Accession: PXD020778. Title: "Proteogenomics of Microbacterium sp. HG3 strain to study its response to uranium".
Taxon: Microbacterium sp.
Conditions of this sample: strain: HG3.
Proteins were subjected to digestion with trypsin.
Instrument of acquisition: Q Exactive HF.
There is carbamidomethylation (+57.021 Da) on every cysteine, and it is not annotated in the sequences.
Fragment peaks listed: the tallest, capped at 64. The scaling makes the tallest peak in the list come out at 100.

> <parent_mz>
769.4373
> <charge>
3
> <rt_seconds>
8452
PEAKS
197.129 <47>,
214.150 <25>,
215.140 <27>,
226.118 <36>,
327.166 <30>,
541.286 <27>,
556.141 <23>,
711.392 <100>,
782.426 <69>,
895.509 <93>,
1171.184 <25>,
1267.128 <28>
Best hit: LTIPQTITIMDAILAGLSAAHR
Match probability: 0.40
Could also be: LTLPQTITIMDAILAGLSAAHR [0.20]
Leucine and isoleucine cannot be told apart here.
Measured neutral mass: 2305.290 Da
Interpreted peaks for the leading candidate: 541.286 is y5 | 711.392 is y7 | 782.426 is y8 | 895.509 is y9 | 215.140 is b2 | 197.129 is b2-H2O | 226.118 is int. PQ | 327.166 is int. PQT